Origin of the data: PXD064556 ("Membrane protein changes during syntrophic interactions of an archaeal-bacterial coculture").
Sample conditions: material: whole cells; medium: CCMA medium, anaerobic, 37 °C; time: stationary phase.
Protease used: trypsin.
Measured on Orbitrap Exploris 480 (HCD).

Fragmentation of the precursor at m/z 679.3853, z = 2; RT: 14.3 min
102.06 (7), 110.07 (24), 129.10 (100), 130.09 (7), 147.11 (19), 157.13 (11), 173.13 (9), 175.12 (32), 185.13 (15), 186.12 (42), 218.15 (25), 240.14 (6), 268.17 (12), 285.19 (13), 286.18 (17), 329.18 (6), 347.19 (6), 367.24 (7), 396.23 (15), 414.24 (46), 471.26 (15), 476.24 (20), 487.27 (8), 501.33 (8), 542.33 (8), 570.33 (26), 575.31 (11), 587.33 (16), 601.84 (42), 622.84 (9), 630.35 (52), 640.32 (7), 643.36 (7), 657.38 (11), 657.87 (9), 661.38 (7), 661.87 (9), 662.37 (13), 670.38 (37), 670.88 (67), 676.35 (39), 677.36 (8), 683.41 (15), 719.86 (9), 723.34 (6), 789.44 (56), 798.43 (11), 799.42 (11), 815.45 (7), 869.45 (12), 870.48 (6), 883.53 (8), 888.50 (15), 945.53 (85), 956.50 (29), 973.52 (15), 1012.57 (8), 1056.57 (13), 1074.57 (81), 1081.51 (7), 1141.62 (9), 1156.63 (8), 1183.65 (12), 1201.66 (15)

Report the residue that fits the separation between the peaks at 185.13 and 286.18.
The distance between the peaks is 101.05, which fits the residue mass of threonine (T), 101.05.

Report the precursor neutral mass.
1356.756 Da = 2 × (m/z − 1.00728).

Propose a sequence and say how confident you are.
IATVSAQGELGRR 99%

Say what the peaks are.
* 670.88 = precursor-17^2
* 670.38 = precursor-18^2
* 175.12 = y1
* 956.50 = y9-17
* 286.18 = b3
* 587.33 = y11^2
* 185.13 = b2
* 973.52 = y9
* 1183.65 = b12
* 268.17 = b3-18
* 869.45 = y8-17
* 798.43 = y7-17
* 157.13 = a2
* 622.84 = y12^2
* 501.33 = y4
* 1156.63 = y11-17
* 487.27 = y9^2
* 815.45 = y7
* 367.24 = b4-18
* 102.06 = Imm-E
Further peaks fit a co-eluting peptide: VGKEGVITVEEAK, 2+, precursor 679.88. Ions: y1 147.11, y2 218.15, b3 285.19, y3 347.19, b4 414.24, b5 471.26, y4 476.24, b6 570.33, y5 575.31, y6 676.35, b7 683.41, y7 789.44, b9 883.53, y9 945.53, b10 1012.57, y10 1074.57